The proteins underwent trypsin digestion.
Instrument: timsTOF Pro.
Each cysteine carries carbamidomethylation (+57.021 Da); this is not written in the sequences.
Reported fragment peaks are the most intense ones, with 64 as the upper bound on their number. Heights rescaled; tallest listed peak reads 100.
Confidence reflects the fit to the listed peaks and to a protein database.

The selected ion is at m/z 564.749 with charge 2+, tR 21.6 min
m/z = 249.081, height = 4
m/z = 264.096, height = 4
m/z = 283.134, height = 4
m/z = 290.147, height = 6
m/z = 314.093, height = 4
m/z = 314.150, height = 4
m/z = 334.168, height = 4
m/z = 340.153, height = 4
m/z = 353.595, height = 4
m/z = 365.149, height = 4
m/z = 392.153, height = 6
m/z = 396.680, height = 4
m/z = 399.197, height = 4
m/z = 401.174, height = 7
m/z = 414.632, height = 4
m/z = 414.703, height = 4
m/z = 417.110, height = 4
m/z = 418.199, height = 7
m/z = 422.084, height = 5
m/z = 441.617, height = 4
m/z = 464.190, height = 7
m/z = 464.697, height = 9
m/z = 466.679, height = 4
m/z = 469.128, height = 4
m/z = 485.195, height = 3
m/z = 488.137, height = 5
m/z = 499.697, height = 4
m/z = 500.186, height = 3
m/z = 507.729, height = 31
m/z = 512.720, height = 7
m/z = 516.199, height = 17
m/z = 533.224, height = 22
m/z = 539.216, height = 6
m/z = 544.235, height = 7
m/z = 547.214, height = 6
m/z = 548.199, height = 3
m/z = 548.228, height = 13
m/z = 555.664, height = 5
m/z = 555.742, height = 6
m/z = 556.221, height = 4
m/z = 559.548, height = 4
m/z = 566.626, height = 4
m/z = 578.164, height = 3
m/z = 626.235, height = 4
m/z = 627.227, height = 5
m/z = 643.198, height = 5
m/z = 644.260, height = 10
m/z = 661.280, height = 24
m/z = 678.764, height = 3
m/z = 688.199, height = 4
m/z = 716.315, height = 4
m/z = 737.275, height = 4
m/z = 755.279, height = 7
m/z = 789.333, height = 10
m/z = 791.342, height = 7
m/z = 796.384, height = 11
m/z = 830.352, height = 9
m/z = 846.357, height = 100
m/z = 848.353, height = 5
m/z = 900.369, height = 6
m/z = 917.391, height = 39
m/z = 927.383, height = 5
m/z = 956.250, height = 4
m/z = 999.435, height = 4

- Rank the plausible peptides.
  NPAGQQDQDR (prob. 0.99)

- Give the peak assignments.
  - y7, 846.357
- y8, 917.391
- y9(2+), 507.729
- y5, 661.280
- y4, 533.224
- y4-17, 516.199
- y6, 789.333
- y5-17, 644.260
- y3-17, 401.174
- y3, 418.199
- y2, 290.147
- y8-17, 900.369
- p-18(2+), 555.742
- b4, 340.153
- b3, 283.134

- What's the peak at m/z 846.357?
  m/z 846.357, ion y7, the last 7 residues (GQQDQDR), charge 1+.

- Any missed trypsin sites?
  No, none.

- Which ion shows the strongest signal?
  The peak at m/z 846.357 comes from y7, that is, the last 7 residues (GQQDQDR), charge 1+.